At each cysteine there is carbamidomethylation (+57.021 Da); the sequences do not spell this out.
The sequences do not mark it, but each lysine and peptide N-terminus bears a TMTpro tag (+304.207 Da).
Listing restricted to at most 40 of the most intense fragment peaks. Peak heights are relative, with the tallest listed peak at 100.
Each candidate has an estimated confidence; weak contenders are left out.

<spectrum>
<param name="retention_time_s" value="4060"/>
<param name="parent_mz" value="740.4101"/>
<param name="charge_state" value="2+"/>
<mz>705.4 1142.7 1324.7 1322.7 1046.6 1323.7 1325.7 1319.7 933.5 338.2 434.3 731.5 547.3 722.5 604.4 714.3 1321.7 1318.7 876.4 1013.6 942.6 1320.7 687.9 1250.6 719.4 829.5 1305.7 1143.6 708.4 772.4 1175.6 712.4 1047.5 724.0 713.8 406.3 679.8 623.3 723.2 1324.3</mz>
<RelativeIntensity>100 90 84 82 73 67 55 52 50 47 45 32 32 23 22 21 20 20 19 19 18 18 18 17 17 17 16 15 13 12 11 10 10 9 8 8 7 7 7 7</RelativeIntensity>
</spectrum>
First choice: ELGPAGLAEYR
Match confidence: very high, 99%
Other candidates: -
Elemental formula: C60[13C]7H107N15[15N]2O20 | Calculated mass: 1478.8054 Da | Backbone bonds with an ion: 9 of 10 | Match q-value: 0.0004 | Measured neutral mass: 1478.806 Da
Annotated peaks: {"y2": 338.2, "y6": 708.4, "y8": 876.4, "y9": 933.5, "y10": 1046.6, "b1": 434.3, "b2": 547.3, "b3": 604.4, "b5": 772.4, "b6": 829.5, "b7": 942.6, "b8": 1013.6, "b9": 1142.7, "b10": 1305.7, "a1": 406.3, "p-H2O++": 731.5, "y10 isotope": 1047.5, "b9 isotope": 1143.6}

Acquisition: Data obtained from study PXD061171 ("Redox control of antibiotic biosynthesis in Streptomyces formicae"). The sample originates from Streptomyces formicae. Proteins were digested with trypsin. The instrument was Orbitrap Eclipse, and the fragmentation method was CID. Low-resolution MS/MS; allow 0.5 m/z on fragment masses.